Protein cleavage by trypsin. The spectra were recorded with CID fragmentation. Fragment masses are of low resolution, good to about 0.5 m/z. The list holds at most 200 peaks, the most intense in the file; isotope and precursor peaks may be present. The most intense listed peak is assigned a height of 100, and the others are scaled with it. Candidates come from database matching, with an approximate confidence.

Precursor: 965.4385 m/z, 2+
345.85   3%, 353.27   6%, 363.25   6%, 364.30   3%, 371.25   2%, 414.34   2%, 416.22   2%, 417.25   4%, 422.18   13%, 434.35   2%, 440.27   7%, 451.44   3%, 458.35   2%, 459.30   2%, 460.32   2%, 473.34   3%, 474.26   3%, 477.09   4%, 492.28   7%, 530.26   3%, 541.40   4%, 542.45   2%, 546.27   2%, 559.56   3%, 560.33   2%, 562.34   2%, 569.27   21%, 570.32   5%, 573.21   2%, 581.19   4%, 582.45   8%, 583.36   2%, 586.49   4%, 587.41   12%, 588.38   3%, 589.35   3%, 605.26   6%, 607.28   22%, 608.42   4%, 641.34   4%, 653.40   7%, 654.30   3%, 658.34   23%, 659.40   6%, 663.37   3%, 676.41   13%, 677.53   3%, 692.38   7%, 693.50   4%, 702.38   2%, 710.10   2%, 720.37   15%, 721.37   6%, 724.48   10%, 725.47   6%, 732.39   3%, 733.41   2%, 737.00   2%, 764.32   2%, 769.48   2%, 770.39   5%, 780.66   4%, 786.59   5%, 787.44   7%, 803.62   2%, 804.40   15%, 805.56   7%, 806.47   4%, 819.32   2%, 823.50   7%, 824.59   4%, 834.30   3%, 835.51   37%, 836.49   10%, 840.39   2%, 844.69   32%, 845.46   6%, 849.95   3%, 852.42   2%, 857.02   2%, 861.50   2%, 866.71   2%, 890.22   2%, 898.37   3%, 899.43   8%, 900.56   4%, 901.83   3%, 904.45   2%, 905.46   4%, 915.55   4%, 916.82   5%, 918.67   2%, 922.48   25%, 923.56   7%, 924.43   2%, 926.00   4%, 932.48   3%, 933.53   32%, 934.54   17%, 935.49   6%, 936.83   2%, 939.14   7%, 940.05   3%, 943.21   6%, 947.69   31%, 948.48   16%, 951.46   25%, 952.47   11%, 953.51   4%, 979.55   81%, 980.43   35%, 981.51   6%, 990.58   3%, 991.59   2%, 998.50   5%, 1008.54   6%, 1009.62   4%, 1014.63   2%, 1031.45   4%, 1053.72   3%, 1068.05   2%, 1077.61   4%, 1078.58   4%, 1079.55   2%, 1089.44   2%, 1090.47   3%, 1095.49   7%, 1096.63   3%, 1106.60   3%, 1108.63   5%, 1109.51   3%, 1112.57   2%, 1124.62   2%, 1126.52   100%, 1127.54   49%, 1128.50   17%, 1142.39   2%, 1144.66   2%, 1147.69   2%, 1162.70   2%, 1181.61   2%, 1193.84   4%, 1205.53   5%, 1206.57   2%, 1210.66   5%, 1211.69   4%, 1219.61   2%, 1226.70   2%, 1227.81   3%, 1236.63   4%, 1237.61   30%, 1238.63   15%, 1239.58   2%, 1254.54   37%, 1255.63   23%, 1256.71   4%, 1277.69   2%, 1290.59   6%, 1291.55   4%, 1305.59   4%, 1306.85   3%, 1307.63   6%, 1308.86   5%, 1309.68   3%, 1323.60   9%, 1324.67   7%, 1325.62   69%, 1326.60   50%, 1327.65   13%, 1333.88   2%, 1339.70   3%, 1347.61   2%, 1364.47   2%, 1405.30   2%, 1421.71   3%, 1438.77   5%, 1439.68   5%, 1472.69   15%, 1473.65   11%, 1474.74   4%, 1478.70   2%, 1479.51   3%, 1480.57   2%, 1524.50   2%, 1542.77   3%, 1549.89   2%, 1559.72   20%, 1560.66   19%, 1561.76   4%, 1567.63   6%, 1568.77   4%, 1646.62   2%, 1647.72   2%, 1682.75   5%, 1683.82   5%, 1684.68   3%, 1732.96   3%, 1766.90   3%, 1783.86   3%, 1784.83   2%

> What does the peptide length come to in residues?
17 residues long.

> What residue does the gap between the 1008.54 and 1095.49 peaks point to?
The gap is 86.95, which matches serine (S), residue mass 87.03.

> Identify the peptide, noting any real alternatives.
{"ELQSFAQFGSDLDEDTK": 0.99}

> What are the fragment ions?
y3+ at 363.25 | y4+ at 492.28 | y5+ at 607.28 | y6+ at 720.37 | y7+ at 835.51 | y8+ at 922.48 | y9+ at 979.55 | y10+ at 1126.52 | y11+ at 1254.54 | y12+ at 1325.62 | y13+ at 1472.69 | y14+ at 1559.72 | y15++ at 844.69 | b3+ at 371.25 | b5+ at 605.26 | b6+ at 676.41 | b7+ at 804.40 | b8+ at 951.46 | b9+ at 1008.54 | b10+ at 1095.49 | b11+ at 1210.66 | b12+ at 1323.60 | b13+ at 1438.77 | b14+ at 1567.63 | b15+ at 1682.75 | y8-H2O+ at 904.45 | y12-H2O+ at 1307.63 | b3-H2O+ at 353.27 | b4-H2O+ at 440.27 | b5-H2O+ at 587.41 | b6-H2O+ at 658.34 | b7-NH3+ at 787.44 | b8-H2O+ at 933.53 | b9-H2O+ at 990.58 | b10-H2O+ at 1077.61 | b10-NH3+ at 1078.58 | b13-NH3+ at 1421.71 | y5+ isotope at 608.42 | b6+ isotope at 677.53 | y6+ isotope at 721.37 | b7+ isotope at 805.56 | y7+ isotope at 836.49 | y8+ isotope at 923.56 | b8-H2O+ isotope at 934.54 | b8+ isotope at 952.47 | y9+ isotope at 980.43 | b9+ isotope at 1009.62 | b10-NH3+ isotope at 1079.55 | b10+ isotope at 1096.63 | y10+ isotope at 1127.54 | b11+ isotope at 1211.69 | y11+ isotope at 1255.63 | b12+ isotope at 1324.67 | y12+ isotope at 1326.60 | b13+ isotope at 1439.68 | y13+ isotope at 1473.65 | y14+ isotope at 1560.66 | b14+ isotope at 1568.77 | b15+ isotope at 1683.82

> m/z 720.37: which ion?
It is y6+ at m/z 720.37: the last 6 residues (LDEDTK), charge 1+.

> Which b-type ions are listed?
b3, b5, b6, b7, b8, b9, b10, b11, b12, b13, b14 and b15.

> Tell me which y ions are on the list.
y3, y4, y5, y6, y7, y8, y9, y10, y11, y12, y13, y14 and y15.